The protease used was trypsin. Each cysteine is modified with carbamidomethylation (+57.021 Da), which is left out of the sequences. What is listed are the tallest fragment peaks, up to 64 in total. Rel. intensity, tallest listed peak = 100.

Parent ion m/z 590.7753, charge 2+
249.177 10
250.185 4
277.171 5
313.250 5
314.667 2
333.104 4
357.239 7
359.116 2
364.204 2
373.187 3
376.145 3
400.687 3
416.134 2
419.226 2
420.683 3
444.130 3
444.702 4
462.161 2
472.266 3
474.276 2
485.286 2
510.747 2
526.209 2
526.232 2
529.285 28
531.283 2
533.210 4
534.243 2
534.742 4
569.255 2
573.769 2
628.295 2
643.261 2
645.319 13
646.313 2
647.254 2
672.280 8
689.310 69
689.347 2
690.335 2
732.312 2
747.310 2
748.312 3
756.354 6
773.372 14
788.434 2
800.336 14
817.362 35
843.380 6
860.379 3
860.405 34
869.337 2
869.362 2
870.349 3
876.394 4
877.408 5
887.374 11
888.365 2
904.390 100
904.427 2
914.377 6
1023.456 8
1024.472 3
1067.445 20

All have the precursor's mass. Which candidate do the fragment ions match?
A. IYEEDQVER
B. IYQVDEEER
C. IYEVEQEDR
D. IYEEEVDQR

A
Matched b and y ions: 6 for A, 4 for B, 3 for C and 4 for D.

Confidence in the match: high
Peak annotations: 531.283 -> y4, 646.313 -> y5, 904.390 -> y7, 1067.445 -> y8, 534.243 -> y8^2+, 877.408 -> b7, 628.295 -> y5-H2O, 887.374 -> y7-NH3, 860.379 -> b7-NH3